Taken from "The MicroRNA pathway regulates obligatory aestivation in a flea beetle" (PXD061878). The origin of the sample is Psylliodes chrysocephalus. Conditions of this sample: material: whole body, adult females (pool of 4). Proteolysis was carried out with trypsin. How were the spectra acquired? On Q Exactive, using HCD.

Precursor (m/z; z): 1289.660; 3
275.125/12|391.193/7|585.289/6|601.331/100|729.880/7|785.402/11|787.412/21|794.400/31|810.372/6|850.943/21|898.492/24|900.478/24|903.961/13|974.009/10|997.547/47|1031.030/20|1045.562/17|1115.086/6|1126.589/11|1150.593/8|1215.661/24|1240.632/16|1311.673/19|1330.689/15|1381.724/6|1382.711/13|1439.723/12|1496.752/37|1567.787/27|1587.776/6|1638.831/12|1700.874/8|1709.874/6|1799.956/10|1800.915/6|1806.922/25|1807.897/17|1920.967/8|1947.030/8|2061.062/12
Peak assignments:
391.193,y3 +ESR
601.331,y5 +PI
787.412,y6 +W
997.547,y8 +PL
1126.589,y9 +E
1240.632,y10 +N
1311.673,y11 +A
1382.711,y12 +A
1439.723,y13 +G
1496.752,y14 +G
1567.787,y15 +A
1638.831,y16 +A
1709.874,y17 +A
1806.922,y18 +P
903.961,y18^2
1920.967,y19 +N
275.125,b2 +HH
585.289,b5 +PVN
785.402,b7 +SL
898.492,b8 +I
1045.562,b9 +F
1215.661,b11 +GL
1330.689,b12 +N(deam)
729.880,b14^2 +GA
1587.776,b15 +E
794.400,b15^2
1700.874,b16 +I
850.943,b16^2
1799.956,b17 +V
1947.030,b18 +F
974.009,b18^2
2061.062,b19 +N
1031.030,b19^2
1115.086,b21^2 +PA
1150.593,b22^2 +A
Interpretation: HHPVNSLIFGLN(deam)GAEIVFNPAAAGGAANEPLWPIESR (prob. 0.98)
Formula: C176H264N48O51
Monoisotopic mass: 3865.9540 Da
Matched intensity: 91%
Bond coverage: 26 of 36
Protein match: Beta-ureidopropionase (PSYICH_LOCUS4799, A0A9P0G6J3)
Protein positions: 236-272
Species: Psylliodes chrysocephalus
Residues the ladder does not order: P3-N5, S6-L7, G10-L11, G13-A14, P30-L31, P33-I34, E35-R37